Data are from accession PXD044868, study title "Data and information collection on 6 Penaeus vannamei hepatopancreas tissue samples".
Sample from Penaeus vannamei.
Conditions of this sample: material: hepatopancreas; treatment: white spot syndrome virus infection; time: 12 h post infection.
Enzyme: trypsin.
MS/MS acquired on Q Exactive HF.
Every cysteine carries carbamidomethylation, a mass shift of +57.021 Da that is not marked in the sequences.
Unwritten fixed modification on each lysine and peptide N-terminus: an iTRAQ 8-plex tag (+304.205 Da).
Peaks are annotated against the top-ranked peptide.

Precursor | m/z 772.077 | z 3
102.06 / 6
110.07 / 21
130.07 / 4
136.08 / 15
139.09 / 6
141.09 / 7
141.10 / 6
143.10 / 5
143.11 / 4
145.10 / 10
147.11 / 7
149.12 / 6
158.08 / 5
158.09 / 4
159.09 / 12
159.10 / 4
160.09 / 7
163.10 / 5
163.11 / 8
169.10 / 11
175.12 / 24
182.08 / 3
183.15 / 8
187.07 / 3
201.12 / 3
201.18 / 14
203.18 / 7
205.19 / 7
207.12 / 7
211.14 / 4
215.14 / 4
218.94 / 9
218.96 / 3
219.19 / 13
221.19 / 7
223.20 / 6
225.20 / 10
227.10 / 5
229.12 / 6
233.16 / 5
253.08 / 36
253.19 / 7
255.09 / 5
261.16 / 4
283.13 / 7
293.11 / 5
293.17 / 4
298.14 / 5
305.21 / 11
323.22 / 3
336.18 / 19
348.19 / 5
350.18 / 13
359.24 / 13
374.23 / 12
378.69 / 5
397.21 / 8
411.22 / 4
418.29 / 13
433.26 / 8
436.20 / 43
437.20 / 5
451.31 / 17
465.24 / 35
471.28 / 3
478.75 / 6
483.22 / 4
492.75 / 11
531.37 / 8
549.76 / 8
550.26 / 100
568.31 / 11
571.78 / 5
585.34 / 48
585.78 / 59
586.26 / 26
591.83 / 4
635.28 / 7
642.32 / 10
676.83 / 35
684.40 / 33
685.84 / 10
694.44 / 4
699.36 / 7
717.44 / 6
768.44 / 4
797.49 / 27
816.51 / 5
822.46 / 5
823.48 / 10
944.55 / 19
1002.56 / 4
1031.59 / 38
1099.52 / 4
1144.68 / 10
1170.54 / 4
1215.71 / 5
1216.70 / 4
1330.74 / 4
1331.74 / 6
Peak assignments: 102.06 is E immonium | 110.07 is H immonium | 158.09 is y1-NH3 | 175.12 is y1 | 187.07 is DA internal | 201.12 is LS internal | 227.10 is PE internal | 229.12 is DL internal | 233.16 is FI-CO internal | 261.16 is FI internal | 293.17 is y5++ | 298.14 is PEA internal | 348.19 is LSF internal | 350.18 is b3++ | 359.24 is y3 | 378.69 is b4++ | 397.21 is VPEA internal | 411.22 is PEAL internal | 436.20 is b5++ | 465.24 is b1 | 492.75 is b6++ | 550.26 is b7++ | 568.31 is y5-NH3 | 585.34 is y5 | 585.78 is b8++ | 635.28 is PHGDLD internal | 642.32 is b9++ | 676.83 is b10-H2O++ | 684.40 is y6 | 685.84 is b10++ | 699.36 is b3 | 797.49 is y7 | 944.55 is y8 | 1031.59 is y9 | 1099.52 is b7 | 1144.68 is y10 | 1170.54 is b8 | 1215.71 is y11 | 1330.74 is y12
First choice: CPHGDLDALSFIVPEALR
Estimated probability: 0.99
Close rivals: none in contention
Mods: only the fixed ones
Formula: C96[13C]7H164N27[15N]O30S
Calculated monoisotopic mass: 2313.2094 Da
Intensity explained: 58%
Cleavages seen: 14 of 17
Source protein: Putative RB13-6 antigen (C7M84_005988, A0A423TG70)
Location: 641-658
Taxon: Penaeus vannamei
Measured neutral mass: 2313.209 Da
Order not shown by the fragments: P2-H3, P14-E15, A16-L17